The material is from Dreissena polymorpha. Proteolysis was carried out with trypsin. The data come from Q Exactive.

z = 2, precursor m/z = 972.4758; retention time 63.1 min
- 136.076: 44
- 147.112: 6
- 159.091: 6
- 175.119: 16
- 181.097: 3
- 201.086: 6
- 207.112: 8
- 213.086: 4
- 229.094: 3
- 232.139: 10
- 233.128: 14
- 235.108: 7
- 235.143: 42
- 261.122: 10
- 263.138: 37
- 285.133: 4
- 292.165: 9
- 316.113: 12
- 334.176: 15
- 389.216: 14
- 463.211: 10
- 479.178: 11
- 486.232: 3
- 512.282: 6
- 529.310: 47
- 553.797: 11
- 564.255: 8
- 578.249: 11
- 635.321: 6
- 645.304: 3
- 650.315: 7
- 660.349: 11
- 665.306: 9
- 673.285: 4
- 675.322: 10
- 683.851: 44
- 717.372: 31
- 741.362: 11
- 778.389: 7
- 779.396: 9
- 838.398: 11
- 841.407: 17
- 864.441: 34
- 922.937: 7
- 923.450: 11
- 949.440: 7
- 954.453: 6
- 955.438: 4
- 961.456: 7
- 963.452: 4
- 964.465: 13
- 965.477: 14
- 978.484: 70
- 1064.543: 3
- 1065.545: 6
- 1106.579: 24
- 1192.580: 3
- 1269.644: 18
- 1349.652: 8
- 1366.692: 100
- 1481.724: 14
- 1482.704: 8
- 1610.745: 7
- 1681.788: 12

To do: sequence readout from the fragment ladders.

At charge 2+, a precursor m/z of 972.4758 gives a neutral mass of 1942.937 Da.

The y ions, taken from the C-terminus, build up from water plus a proton (19.018):
y1 175.119: +156.101 = R
y2 232.139: +57.020 = G
y? 529.310: +297.171 = an unassigned stretch
y? 660.349: +131.039 = M
y? 717.372: +57.023 = G
y? 864.441: +147.069 = F
y? 978.484: +114.043 = N
y? 1106.579: +128.095 = K
y? 1269.644: +163.065 = Y
y? 1366.692: +97.048 = P
y? 1481.724: +115.032 = D
y? 1681.788: +200.064 = maybe A + E; order not shown
Intact peptide (MH+) less the final y ion: 262.16 = an unassigned stretch

The b ions, taken from the N-terminus, build up from a proton (1.007):
b2 263.138: +262.131 = maybe V + Y; order not shown
b3 334.176: +71.038 = A
b5 578.249: +244.073 = maybe D + E, or M(+15.99) + P; order not shown

The complement of y 1481.724 lies 129.05 from b 334.176: E

These steps get as far as <gap 262.131>AEDPYKNFGM<gap 297.171>GR, leaving the gaps open.

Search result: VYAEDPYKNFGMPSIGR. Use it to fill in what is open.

Gap 262.131 -> VY (262.132)
Gap 297.171 -> PSI (297.169)
The whole peptide comes to 1942.925 Da, against 1942.937 measured.

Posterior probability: 90%
Marked peaks: imm Y (136.076), y1 (175.119), int. AE (201.086), int. YA-CO (207.112), int. DP (213.086), y2 (232.139), int. PY-CO (233.128), int. YA (235.108), a2 (235.143), int. PY (261.122), b2 (263.138), int. YK (292.165), int. AED (316.113), b3 (334.176), int. PYK (389.216), int. YAED (479.178), y5-NH3 (512.282), y5 (529.310), y10^2 (553.797), b5 (578.249), y11^2 (635.321), y6 (660.349), y12^2 (683.851), y7 (717.372), y13^2 (741.362), y15^2 (841.407), y8 (864.441), y16^2 (922.937), b8-NH3 (949.440), y9-NH3 (961.456), y9 (978.484), y10 (1106.579), y11 (1269.644), y12-NH3 (1349.652), y12 (1366.692), y13 (1481.724), y15 (1681.788)